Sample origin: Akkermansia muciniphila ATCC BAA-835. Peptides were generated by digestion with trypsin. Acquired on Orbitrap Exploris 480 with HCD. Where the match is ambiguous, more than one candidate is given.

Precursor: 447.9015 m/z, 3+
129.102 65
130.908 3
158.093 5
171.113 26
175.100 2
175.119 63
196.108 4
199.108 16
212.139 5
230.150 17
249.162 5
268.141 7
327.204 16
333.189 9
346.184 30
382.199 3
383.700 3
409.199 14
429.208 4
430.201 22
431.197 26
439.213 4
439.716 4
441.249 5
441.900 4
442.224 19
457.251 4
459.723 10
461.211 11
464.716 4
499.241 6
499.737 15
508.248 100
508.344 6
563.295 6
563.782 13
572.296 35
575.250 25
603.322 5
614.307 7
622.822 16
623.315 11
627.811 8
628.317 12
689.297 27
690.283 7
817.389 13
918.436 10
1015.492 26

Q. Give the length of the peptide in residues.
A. 12 amino acid residues.

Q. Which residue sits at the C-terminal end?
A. Arginine [R].

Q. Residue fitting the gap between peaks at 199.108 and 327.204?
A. gap=128.096; residue=lysine (K); residue mass=128.095

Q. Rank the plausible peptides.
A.
1. PTKPTKNNDGNR (near certain, 99%)

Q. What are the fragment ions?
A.
158.09: y1-NH3
171.11: a2
175.12: y1
199.11: b2
212.14: internal-TK-H2O
230.15: internal-TK
327.20: b3
346.18: y3
409.20: y7(2+)
441.25: b8(2+)
441.90: p-H2O(3+)
442.22: p-NH3(3+)
459.72: y8(2+)
461.21: y4
499.24: y9-H2O(2+)
499.74: y9-NH3(2+)
508.25: y9(2+)
563.30: y10-H2O(2+)
563.78: y10-NH3(2+)
572.30: y10(2+)
575.25: y5
614.31: y11-NH3(2+)
622.82: y11(2+)
689.30: y6
817.39: y7
918.44: y8
1015.49: y9

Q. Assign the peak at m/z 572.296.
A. Ion: y10(2+). m/z: 572.296. Corresponds to the last 10 residues (KPTKNNDGNR), charge 2+.

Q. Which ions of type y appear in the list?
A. y1, y3, y4, y5, y6, y7, y8, y9, y10 and y11.

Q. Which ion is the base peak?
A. The peak at m/z 508.248 belongs to y9(2+), i.e. the last 9 residues (PTKNNDGNR), charge 2+.